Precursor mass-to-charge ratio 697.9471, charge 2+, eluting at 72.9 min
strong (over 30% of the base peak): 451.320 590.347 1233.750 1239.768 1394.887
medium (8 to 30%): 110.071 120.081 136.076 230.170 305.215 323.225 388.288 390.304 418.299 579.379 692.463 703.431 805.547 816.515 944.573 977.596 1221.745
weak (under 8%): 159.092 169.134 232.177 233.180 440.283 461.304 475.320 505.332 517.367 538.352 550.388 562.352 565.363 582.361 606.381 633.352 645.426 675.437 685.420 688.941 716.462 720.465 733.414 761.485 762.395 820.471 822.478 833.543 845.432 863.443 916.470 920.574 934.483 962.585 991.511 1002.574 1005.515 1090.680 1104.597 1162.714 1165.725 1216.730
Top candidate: (tmtpro)-IGDILQK(tmtpro)
Probability: 80%
Other contenders: (tmtpro)-LGDLLQK(tmtpro) [10%]; (tmtpro)-LGDILQK(tmtpro) [10%]
The sequence fits with Ile and with Leu.
Observed mass: 1393.880 Da
Identified fragments for the first candidate: intact tag at 305.215; a1 at 390.304; b1 at 418.299; y1 at 451.320; b2 at 475.320; a3 at 562.352; y2 at 579.379; b3 at 590.347; y3-NH3 at 675.437; b4-H2O at 685.420; p-H2O^2 at 688.941; y3 at 692.463; b4 at 703.431; y4 at 805.547; b5 at 816.515; y5 at 920.574; b6 at 944.573; y6 at 977.596; p at 1394.887

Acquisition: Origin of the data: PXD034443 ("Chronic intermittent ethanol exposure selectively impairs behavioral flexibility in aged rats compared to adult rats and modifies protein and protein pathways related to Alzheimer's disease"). This sample is of Rattus norvegicus origin. Sample details: material: hippocampus; time: young adult (8 weeks old at start); tmt mix: ethanol gavage and water gavage rats; fraction: 13. The proteins were cleaved with trypsin. Instrument for these spectra: Q Exactive HF.